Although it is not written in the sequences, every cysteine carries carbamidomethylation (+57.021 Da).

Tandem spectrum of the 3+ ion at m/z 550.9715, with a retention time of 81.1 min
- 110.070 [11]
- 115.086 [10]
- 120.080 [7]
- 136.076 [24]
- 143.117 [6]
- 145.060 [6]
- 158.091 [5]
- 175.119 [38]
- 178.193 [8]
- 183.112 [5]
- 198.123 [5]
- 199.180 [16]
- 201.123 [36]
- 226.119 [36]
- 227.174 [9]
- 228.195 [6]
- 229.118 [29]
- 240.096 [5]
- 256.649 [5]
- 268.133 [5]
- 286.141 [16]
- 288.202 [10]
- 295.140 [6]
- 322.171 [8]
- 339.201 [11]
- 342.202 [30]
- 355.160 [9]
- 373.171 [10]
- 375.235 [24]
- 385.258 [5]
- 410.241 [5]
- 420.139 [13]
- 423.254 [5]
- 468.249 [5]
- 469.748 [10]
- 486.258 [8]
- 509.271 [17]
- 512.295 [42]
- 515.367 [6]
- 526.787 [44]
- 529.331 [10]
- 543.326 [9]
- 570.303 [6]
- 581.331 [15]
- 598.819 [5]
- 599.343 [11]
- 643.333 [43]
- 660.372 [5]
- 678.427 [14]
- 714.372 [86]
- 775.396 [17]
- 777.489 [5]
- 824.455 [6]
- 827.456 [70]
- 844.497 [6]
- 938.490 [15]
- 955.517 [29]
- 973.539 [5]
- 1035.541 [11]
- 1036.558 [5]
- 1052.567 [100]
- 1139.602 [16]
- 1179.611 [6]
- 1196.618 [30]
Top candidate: unassigned

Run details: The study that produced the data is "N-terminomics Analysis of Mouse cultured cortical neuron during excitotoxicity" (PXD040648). The sample was sourced from Mus musculus. Conditions of this sample: strain: C57BL/6; material: primary cortical neurons (embryonic, 7 days in vitro); medium: neurobasal medium with B27; extract: N-terminal peptide enrichment (TAILS); fraction: fraction 2. Digestion: trypsin. Recorded with HCD fragmentation (instrument: LTQ Orbitrap).